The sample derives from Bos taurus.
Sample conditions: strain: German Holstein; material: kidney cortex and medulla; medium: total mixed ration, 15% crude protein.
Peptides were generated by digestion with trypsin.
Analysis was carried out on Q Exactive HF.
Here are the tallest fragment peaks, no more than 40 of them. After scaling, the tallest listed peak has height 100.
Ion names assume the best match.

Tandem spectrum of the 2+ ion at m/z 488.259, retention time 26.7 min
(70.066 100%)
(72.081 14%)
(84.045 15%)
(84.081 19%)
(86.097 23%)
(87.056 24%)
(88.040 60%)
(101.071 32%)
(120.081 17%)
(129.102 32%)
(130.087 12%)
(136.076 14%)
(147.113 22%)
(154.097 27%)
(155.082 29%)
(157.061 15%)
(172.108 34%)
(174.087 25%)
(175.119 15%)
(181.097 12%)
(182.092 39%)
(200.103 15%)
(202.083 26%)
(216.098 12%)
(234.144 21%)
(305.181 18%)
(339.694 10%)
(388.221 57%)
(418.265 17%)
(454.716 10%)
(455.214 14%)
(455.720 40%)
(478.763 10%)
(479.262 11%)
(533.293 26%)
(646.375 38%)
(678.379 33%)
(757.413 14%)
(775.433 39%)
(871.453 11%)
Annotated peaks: 84.045 [imm. Q-NH3]; 84.081 [imm. K-NH3]; 86.097 [imm. L/I]; 87.056 [a1]; 88.040 [imm. D]; 101.071 [imm. Q]; 129.102 [y1-H2O]; 130.087 [y1-NH3]; 147.113 [y1]; 174.087 [a2]; 202.083 [b2]; 234.144 [y2]; 305.181 [y3]; 418.265 [y4]; 533.293 [y5]; 646.375 [y6]; 757.413 [y7-NH3]
Ranked matches:
1) NSQLDLASK [99%]
Calculated monoisotopic mass: 974.5033 Da | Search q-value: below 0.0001 | Protein's organism: Bos taurus | Neutral mass: 974.503 Da | Residues the ladder does not order: N1-S2